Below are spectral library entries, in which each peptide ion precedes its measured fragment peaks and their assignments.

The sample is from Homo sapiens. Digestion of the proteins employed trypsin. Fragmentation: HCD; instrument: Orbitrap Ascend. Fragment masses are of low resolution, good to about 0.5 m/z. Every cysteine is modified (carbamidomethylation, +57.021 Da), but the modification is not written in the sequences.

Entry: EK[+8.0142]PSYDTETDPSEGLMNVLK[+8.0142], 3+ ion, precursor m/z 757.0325
Masse 172.1, Int. 1792
Masse 185.1, Int. 3881
Masse 207.1, Int. 9003
Masse 235.0, Int. 2189
Masse 248.1, Int. 3261
Masse 268.2, Int. 2081 [y2]
Masse 359.1, Int. 1571
Masse 418.4, Int. 1570
Masse 463.1, Int. 3923
Masse 473.2, Int. 1745
Masse 481.3, Int. 3110 [y4]
Masse 512.3, Int. 1684
Masse 516.3, Int. 1681
Masse 539.3, Int. 2090 [y10-H2O++]
Masse 544.3, Int. 4016
Masse 546.2, Int. 1922
Masse 548.3, Int. 9999 [y10++]
Masse 564.3, Int. 1794
Masse 612.4, Int. 3144 [y5]
Masse 663.6, Int. 2355
Masse 672.8, Int. 1889
Masse 675.4, Int. 1570
Masse 693.2, Int. 2149
Masse 707.4, Int. 2102 [y6-H2O]
Masse 708.4, Int. 2384
Masse 710.3, Int. 1714 [b6-H2O]
Masse 712.4, Int. 1883
Masse 725.5, Int. 3198 [y6]
Masse 748.0, Int. 2563
Masse 781.8, Int. 3278
Masse 782.5, Int. 9242 [y7]
Masse 793.4, Int. 1605
Masse 811.5, Int. 2195 [b7-H2O]
Masse 830.4, Int. 2085
Masse 835.4, Int. 2793
Masse 836.4, Int. 2890
Masse 837.4, Int. 2013
Masse 846.4, Int. 3056
Masse 872.4, Int. 2697
Masse 891.4, Int. 1960
Masse 901.7, Int. 3344
Masse 909.4, Int. 4011
Masse 910.5, Int. 2949
Masse 911.6, Int. 5248 [y8]
Masse 912.5, Int. 1703 [y8 13C]
Masse 935.5, Int. 3776
Masse 936.5, Int. 2854
Masse 940.4, Int. 1577 [b8-H2O]
Masse 945.9, Int. 1990
Masse 950.5, Int. 3935
Masse 958.5, Int. 1950 [b8]
Masse 980.6, Int. 1567 [y9-H2O]
Masse 986.5, Int. 2431
Masse 998.6, Int. 7812 [y9]
Masse 1008.7, Int. 2040
Masse 1017.9, Int. 5922
Masse 1018.5, Int. 3593
Masse 1087.5, Int. 3794
Masse 1095.6, Int. 8129 [y10]
Masse 1156.6, Int. 3230
Masse 1158.5, Int. 5175
Masse 1174.5, Int. 7797 [b10]
Masse 1285.6, Int. 2614
Masse 1344.6, Int. 2379
Match confidence: secure, 99%

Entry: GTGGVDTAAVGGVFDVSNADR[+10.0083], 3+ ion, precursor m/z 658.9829
Masse 157.1, Int. 822
Masse 173.1, Int. 832
Masse 185.1, Int. 2971 [y1]
Masse 187.1, Int. 1150
Masse 215.2, Int. 861
Masse 217.1, Int. 856
Masse 235.1, Int. 1400
Masse 263.0, Int. 2025
Masse 284.1, Int. 1589
Masse 285.1, Int. 949
Masse 302.2, Int. 1103
Masse 354.1, Int. 866
Masse 355.2, Int. 943
Masse 371.1, Int. 1083 [y3]
Masse 372.2, Int. 1027
Masse 373.2, Int. 1672
Masse 389.2, Int. 1783
Masse 430.2, Int. 881
Masse 458.0, Int. 825
Masse 471.2, Int. 693
Masse 485.3, Int. 2392 [y4]
Masse 486.3, Int. 885 [y4 13C]
Masse 487.2, Int. 1110 [b6]
Masse 496.2, Int. 756
Masse 502.2, Int. 798
Masse 527.3, Int. 820
Masse 554.3, Int. 768 [y5-H2O]
Masse 571.3, Int. 1119
Masse 572.3, Int. 9999 [y5]
Masse 573.3, Int. 1269 [y5 13C]
Masse 615.5, Int. 810
Masse 623.3, Int. 896 [y12++]
Masse 641.3, Int. 1118 [b8-H2O]
Masse 643.5, Int. 730
Masse 650.0, Int. 925 [y13-H2O++]
Masse 653.4, Int. 989
Masse 670.4, Int. 1135
Masse 671.4, Int. 8080 [y6]
Masse 672.3, Int. 2116 [y6 13C]
Masse 695.3, Int. 745
Masse 712.4, Int. 2298 [b9-H2O]
Masse 713.4, Int. 764 [b9-H2O 13C]
Masse 716.5, Int. 1312
Masse 730.4, Int. 1881 [b9]
Masse 785.4, Int. 1039
Masse 786.4, Int. 7758 [y7]
Masse 787.5, Int. 1697 [y7 13C]
Masse 811.5, Int. 2149
Masse 815.5, Int. 693
Masse 829.4, Int. 2053 [b10]
Masse 831.5, Int. 3454
Masse 916.4, Int. 954 [y8-NH3]
Masse 925.5, Int. 1373 [b12-H2O]
Masse 932.5, Int. 859
Masse 933.5, Int. 8900 [y8]
Masse 934.5, Int. 1123 [y8 13C]
Masse 943.5, Int. 1855 [b12]
Masse 944.6, Int. 3398
Masse 1015.6, Int. 3562
Masse 1024.5, Int. 787 [b13-H2O]
Masse 1042.5, Int. 742 [b13]
Masse 1089.5, Int. 1097 [y10]
Masse 1146.6, Int. 2844 [y11]
Masse 1245.6, Int. 699 [y12]
Match confidence: secure, 99%

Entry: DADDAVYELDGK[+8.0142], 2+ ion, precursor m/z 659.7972
Masse 129.1, Int. 1653
Masse 137.0, Int. 1815 [y1-H2O]
Masse 141.1, Int. 2317
Masse 147.1, Int. 1551
Masse 159.0, Int. 8554 [a2]
Masse 169.1, Int. 1817 [b2-H2O]
Masse 185.0, Int. 1853
Masse 187.1, Int. 4597 [b2]
Masse 212.1, Int. 3706 [y2]
Masse 213.0, Int. 1488
Masse 234.0, Int. 1409
Masse 247.1, Int. 2871
Masse 248.1, Int. 1817
Masse 284.2, Int. 2207
Masse 286.1, Int. 2314
Masse 293.0, Int. 2522
Masse 298.1, Int. 2578
Masse 302.1, Int. 3320 [b3]
Masse 327.2, Int. 6230 [y3]
Masse 328.2, Int. 1744
Masse 355.1, Int. 1498
Masse 370.2, Int. 1867
Masse 417.0, Int. 3149 [b4]
Masse 440.1, Int. 3801 [y4]
Masse 443.0, Int. 1671
Masse 476.3, Int. 1465
Masse 488.2, Int. 4174 [b5]
Masse 494.3, Int. 1504
Masse 527.1, Int. 1564
Masse 528.6, Int. 2600
Masse 551.2, Int. 1618
Masse 559.6, Int. 6635
Masse 568.4, Int. 3017
Masse 569.2, Int. 4379 [y5]
Masse 570.2, Int. 2358
Masse 587.2, Int. 2195 [b6]
Masse 607.2, Int. 6298
Masse 618.1, Int. 1617
Masse 627.0, Int. 2441
Masse 635.7, Int. 1570
Masse 641.9, Int. 1549
Masse 676.4, Int. 1855
Masse 685.5, Int. 1736
Masse 686.3, Int. 2558
Masse 687.4, Int. 2427
Masse 696.3, Int. 1753
Masse 714.4, Int. 1564 [y6-H2O]
Masse 732.4, Int. 9999 [y6]
Masse 789.5, Int. 2215
Masse 797.4, Int. 1899
Masse 831.5, Int. 6352 [y7]
Masse 833.4, Int. 2815
Masse 902.6, Int. 1632 [y8]
Masse 950.5, Int. 2507
Masse 962.4, Int. 3388
Masse 966.7, Int. 1849
Masse 987.4, Int. 1577
Masse 1017.5, Int. 2654 [y9]
Masse 1020.6, Int. 1648
Masse 1021.5, Int. 4487
Masse 1074.5, Int. 2514
Masse 1118.5, Int. 3054
Masse 1125.5, Int. 3872
Masse 1132.6, Int. 3244 [y10]
Match confidence: secure, 99%

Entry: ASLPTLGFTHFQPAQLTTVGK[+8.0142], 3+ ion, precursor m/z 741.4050
Masse 171.1, Int. 1466
Masse 175.1, Int. 1584
Masse 187.2, Int. 1296
Masse 199.2, Int. 2289
Masse 212.1, Int. 2347 [y2]
Masse 251.1, Int. 2425
Masse 254.2, Int. 1782 [b3-H2O]
Masse 281.1, Int. 1296
Masse 299.1, Int. 1470
Masse 311.3, Int. 1686 [y3]
Masse 340.8, Int. 1243
Masse 377.5, Int. 1941
Masse 412.2, Int. 1897 [y4]
Masse 415.1, Int. 1262
Masse 459.6, Int. 1684
Masse 470.5, Int. 1299
Masse 483.9, Int. 1337
Masse 500.2, Int. 1304
Masse 504.3, Int. 1224 [b10-H2O++]
Masse 513.4, Int. 1616 [y5 or b10++]
Masse 515.3, Int. 1672
Masse 599.4, Int. 1310 [y11++]
Masse 649.4, Int. 1578
Masse 651.0, Int. 3652 [b12++]
Masse 661.3, Int. 1809
Masse 662.5, Int. 1345
Masse 663.4, Int. 2320
Masse 667.8, Int. 1716 [y12++]
Masse 670.2, Int. 1420
Masse 671.3, Int. 1313
Masse 688.6, Int. 1339
Masse 693.5, Int. 1567
Masse 703.3, Int. 1401
Masse 718.4, Int. 1246 [y13++]
Masse 720.2, Int. 1622
Masse 746.4, Int. 2046
Masse 747.5, Int. 1420
Masse 754.5, Int. 2027 [y7]
Masse 797.5, Int. 3850
Masse 812.1, Int. 1649
Masse 820.5, Int. 3283 [y15++]
Masse 824.5, Int. 3750
Masse 825.7, Int. 1315
Masse 849.7, Int. 3457
Masse 876.9, Int. 4399 [y16++]
Masse 878.2, Int. 1645
Masse 887.5, Int. 1265
Masse 889.6, Int. 1472
Masse 901.5, Int. 1518
Masse 922.6, Int. 7187 [y9]
Masse 923.6, Int. 1760 [y9 13C]
Masse 926.5, Int. 2529
Masse 927.5, Int. 2878 [y17++]
Masse 932.5, Int. 1741
Masse 958.3, Int. 1971
Masse 967.1, Int. 2346
Masse 976.1, Int. 9999 [y18++]
Masse 1011.7, Int. 1252
Masse 1029.6, Int. 2678
Masse 1033.5, Int. 1289
Masse 1050.6, Int. 1625 [y10]
Masse 1057.6, Int. 1296
Masse 1197.6, Int. 3186 [y11]
Masse 1285.7, Int. 1625
Match confidence: secure, 99%

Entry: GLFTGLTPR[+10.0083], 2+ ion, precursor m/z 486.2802
Masse 120.1, Int. 8813 [immonium F]
Masse 127.1, Int. 782
Masse 129.1, Int. 531
Masse 130.1, Int. 445
Masse 137.1, Int. 371
Masse 143.1, Int. 4094 [a2]
Masse 158.1, Int. 1512
Masse 159.1, Int. 721
Masse 171.1, Int. 884 [b2]
Masse 176.1, Int. 762
Masse 185.1, Int. 636 [y1]
Masse 186.0, Int. 656
Masse 187.1, Int. 380
Masse 199.2, Int. 466
Masse 201.1, Int. 373
Masse 221.1, Int. 1494
Masse 233.1, Int. 444
Masse 243.1, Int. 358
Masse 244.1, Int. 389
Masse 249.1, Int. 1114
Masse 251.1, Int. 517
Masse 261.1, Int. 490
Masse 264.1, Int. 1487 [y2-H2O]
Masse 272.1, Int. 401
Masse 273.2, Int. 515
Masse 282.2, Int. 1263 [y2]
Masse 283.2, Int. 531
Masse 318.2, Int. 790 [b3]
Masse 339.2, Int. 524
Masse 356.3, Int. 377
Masse 365.2, Int. 599 [y3-H2O]
Masse 372.3, Int. 483
Masse 373.2, Int. 404
Masse 383.2, Int. 1506 [y3]
Masse 392.2, Int. 1538 [y7-H2O++]
Masse 401.2, Int. 457
Masse 419.3, Int. 590 [b4]
Masse 429.3, Int. 380
Masse 430.2, Int. 701
Masse 468.2, Int. 510
Masse 477.3, Int. 854 [prec-H2O++]
Masse 496.3, Int. 1682 [y4]
Masse 497.3, Int. 361 [y4 13C]
Masse 509.4, Int. 545
Masse 535.4, Int. 517 [y5-H2O]
Masse 543.3, Int. 1077
Masse 553.3, Int. 9237 [y5]
Masse 554.0, Int. 845
Masse 577.3, Int. 596
Masse 578.3, Int. 401
Masse 595.3, Int. 452
Masse 596.4, Int. 401
Masse 610.4, Int. 843
Masse 634.4, Int. 382
Masse 636.4, Int. 735 [y6-H2O]
Masse 654.4, Int. 9999 [y6]
Masse 655.5, Int. 377 [y6 13C]
Masse 664.4, Int. 1739
Masse 729.5, Int. 384
Masse 745.5, Int. 680
Masse 757.5, Int. 713
Masse 783.5, Int. 1564 [y7-H2O]
Masse 786.5, Int. 1992
Masse 801.5, Int. 6225 [y7]
Match confidence: secure, 99%

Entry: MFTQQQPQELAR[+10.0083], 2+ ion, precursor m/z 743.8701
Masse 175.1, Int. 370
Masse 185.1, Int. 624 [y1]
Masse 195.1, Int. 433
Masse 206.1, Int. 323
Masse 212.0, Int. 413
Masse 230.1, Int. 915
Masse 240.1, Int. 533
Masse 251.1, Int. 2197 [a2]
Masse 255.1, Int. 592
Masse 256.1, Int. 620 [y2]
Masse 257.1, Int. 634
Masse 272.0, Int. 417
Masse 279.0, Int. 1074 [b2]
Masse 296.2, Int. 264
Masse 340.2, Int. 268
Masse 341.2, Int. 388
Masse 345.3, Int. 387
Masse 351.2, Int. 290 [y3-H2O]
Masse 355.1, Int. 368
Masse 358.2, Int. 740
Masse 359.1, Int. 664
Masse 362.2, Int. 724
Masse 368.2, Int. 713
Masse 369.2, Int. 657 [y3]
Masse 380.0, Int. 738
Masse 390.1, Int. 467
Masse 469.1, Int. 282
Masse 472.4, Int. 362
Masse 490.2, Int. 883 [b4-H2O]
Masse 498.3, Int. 773 [y4]
Masse 541.3, Int. 270
Masse 545.2, Int. 704
Masse 595.9, Int. 526
Masse 601.3, Int. 274
Masse 626.3, Int. 504 [y5]
Masse 636.4, Int. 492
Masse 662.9, Int. 276
Masse 669.5, Int. 365
Masse 671.7, Int. 260
Masse 687.6, Int. 291
Masse 699.4, Int. 295
Masse 722.5, Int. 260
Masse 723.4, Int. 9999 [y6]
Masse 724.4, Int. 475 [y6 13C]
Masse 725.5, Int. 261
Masse 726.4, Int. 453
Masse 734.9, Int. 271 [prec-H2O++]
Masse 746.5, Int. 264
Masse 756.6, Int. 367
Masse 833.5, Int. 284
Masse 834.5, Int. 539 [y7-NH3]
Masse 851.5, Int. 3317 [y7]
Masse 870.5, Int. 599
Masse 961.4, Int. 299
Masse 962.5, Int. 897 [y8-NH3]
Masse 979.6, Int. 3555 [y8]
Masse 980.7, Int. 408 [y8 13C]
Masse 981.5, Int. 331
Masse 998.5, Int. 1280
Masse 1080.7, Int. 276
Masse 1090.5, Int. 590
Masse 1097.5, Int. 324
Masse 1107.6, Int. 1242 [y9]
Masse 1208.6, Int. 2014 [y10]
Match confidence: secure, 99%